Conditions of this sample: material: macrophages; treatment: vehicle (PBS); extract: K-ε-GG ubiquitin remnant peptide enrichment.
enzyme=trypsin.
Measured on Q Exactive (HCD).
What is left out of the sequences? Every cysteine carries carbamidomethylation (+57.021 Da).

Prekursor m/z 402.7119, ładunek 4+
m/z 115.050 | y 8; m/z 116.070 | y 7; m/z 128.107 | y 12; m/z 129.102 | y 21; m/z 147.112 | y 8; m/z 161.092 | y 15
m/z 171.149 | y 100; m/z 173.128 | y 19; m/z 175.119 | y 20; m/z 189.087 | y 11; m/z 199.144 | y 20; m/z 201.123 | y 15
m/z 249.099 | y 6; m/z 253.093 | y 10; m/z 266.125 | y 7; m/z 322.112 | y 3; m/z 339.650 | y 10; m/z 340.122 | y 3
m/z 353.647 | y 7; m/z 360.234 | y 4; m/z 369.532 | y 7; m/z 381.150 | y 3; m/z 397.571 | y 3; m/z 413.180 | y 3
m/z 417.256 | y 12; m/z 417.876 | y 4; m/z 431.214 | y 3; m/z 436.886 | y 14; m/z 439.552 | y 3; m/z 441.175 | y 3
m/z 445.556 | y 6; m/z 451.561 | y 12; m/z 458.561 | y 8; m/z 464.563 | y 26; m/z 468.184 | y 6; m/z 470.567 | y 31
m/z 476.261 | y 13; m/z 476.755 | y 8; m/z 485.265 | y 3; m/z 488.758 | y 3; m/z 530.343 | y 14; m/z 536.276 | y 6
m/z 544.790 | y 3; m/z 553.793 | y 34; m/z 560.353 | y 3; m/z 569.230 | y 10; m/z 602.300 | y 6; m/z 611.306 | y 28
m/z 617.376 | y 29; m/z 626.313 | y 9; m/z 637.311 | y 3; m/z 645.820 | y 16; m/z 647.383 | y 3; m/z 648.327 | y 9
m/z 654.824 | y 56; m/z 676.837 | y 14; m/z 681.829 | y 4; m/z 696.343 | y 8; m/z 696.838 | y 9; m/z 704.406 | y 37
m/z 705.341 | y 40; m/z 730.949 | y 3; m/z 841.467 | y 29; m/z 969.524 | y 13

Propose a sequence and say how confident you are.
VVTSDHQHSSLK(gg)R
Assignment confidence: near certain
Close rivals: -

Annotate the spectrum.
161.09 internal TS-CO, 171.15 a2, 173.13 internal VT-CO, 175.12 y1, 189.09 internal TS, 199.14 b2, 201.12 internal VT, 253.09 internal DH, 266.13 internal HQ, 369.53 y8+++, 381.15 internal DHQ, 417.26 y2, 436.89 y10+++, 441.18 internal TSDH, 468.18 internal SDHQ, 470.57 y11+++, 476.26 y7-H2O++, 476.76 y7-NH3++, 485.27 y7++, 530.34 y3, 544.79 y8-H2O++, 553.79 y8++, 602.30 y9-H2O++, 611.31 y9++, 617.38 y4, 645.82 y10-H2O++, 654.82 y10++, 696.34 y11-H2O++, 696.84 y11-NH3++, 704.41 y5, 705.34 y11++, 841.47 y6, 969.52 y7

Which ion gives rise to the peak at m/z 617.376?
m/z 617.376 represents y4, namely the last 4 residues (SLKR), charge 1+.

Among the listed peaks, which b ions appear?
b2.

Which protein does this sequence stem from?
tRNA wybutosine-synthesizing protein 4 (Lcmt2, Q8BYR1), residues 345 to 357.